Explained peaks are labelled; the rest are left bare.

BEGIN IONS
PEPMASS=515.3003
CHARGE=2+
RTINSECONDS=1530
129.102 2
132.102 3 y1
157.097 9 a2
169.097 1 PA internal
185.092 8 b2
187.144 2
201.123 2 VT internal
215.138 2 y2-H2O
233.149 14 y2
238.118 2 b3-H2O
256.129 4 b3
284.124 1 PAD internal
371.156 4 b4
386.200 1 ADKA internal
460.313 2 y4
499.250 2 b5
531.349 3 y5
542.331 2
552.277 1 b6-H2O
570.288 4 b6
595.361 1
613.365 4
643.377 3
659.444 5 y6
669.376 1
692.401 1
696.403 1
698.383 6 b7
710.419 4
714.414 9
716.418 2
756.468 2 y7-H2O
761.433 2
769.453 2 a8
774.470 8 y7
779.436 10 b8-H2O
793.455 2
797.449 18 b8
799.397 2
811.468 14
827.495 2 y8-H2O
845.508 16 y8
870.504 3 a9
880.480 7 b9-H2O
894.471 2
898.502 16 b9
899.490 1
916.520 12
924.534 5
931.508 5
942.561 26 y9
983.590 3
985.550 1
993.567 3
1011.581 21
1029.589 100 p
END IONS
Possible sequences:
  SPADKAKVTI (0.99)
Molecular formula: C45H80N12O15; Monoisotopic mass: 1028.5866 Da; Matched intensity: 73%; Bond coverage: 9 of 9; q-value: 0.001; From protein: E3 ubiquitin-protein ligase UBR4 (UBR4, Q5T4S7); Organism: Homo sapiens; Neutral mass: 1028.586 Da

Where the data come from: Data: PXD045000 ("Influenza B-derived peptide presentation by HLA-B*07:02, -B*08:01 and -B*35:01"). Material from Homo sapiens was analysed. Experimental condition: strain: C1R.B*07:02; material: B-lymphoblastoid cells; genotype: transfected with HLA-B*07:02; treatment: uninfected; extract: HLA class I peptides immunopurified with W6/32 antibody; fraction: pool 1. A protease was not used on the sample before the peptides were measured. Spectra from Q Exactive.